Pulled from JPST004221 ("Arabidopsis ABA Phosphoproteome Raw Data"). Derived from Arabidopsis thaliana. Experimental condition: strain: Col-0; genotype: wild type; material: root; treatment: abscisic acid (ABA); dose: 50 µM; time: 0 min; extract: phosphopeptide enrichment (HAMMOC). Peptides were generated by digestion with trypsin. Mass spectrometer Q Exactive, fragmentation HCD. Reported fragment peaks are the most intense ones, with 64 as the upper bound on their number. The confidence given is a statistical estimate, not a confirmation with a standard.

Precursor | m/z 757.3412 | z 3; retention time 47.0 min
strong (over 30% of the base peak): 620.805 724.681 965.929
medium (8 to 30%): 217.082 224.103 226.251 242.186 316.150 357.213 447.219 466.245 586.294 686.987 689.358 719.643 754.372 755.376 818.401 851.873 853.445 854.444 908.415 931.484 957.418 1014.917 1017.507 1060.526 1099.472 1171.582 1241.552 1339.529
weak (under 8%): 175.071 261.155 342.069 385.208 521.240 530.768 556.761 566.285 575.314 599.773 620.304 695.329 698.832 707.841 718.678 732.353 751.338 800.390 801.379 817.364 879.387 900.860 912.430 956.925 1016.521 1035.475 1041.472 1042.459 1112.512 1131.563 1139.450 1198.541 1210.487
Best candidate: LKDLS[Phospho]EDEEAEIENKGNEK, confident
Monoisotopic mass: 2268.9999 Da
Precursor error: +0.8 ppm
Matched intensity: 57%
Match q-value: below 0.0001
Neutral mass: 2269.002 Da
Residues whose order the peaks leave open: E6-D7, G16-K19
Annotation: 242.186: b2; 357.213: b3; 447.219: y4; 466.245: y8^2+; 521.240: b9-H3PO4^2+; 530.768: y9^2+; 556.761: b10-H3PO4^2+; 566.285: y10^2+; 575.314: y5; 689.358: y6; 695.329: y12^2+; 719.643: y18^3+; 724.681: parent-H3PO4^3+; 751.338: parent-H2O^3+; 800.390: y7-H2O; 801.379: y7-NH3; 817.364: y14^2+; 818.401: y7; 851.873: y15-H3PO4^2+; 900.860: y15^2+; 908.415: y16-H3PO4^2+; 912.430: b8-H3PO4; 931.484: y8; 965.929: y17-H3PO4^2+; 1014.917: y17^2+; 1041.472: b9-H3PO4; 1060.526: y9; 1112.512: b10-H3PO4; 1131.563: y10; 1139.450: b9; 1210.487: b10; 1241.552: b11-H3PO4; 1339.529: b11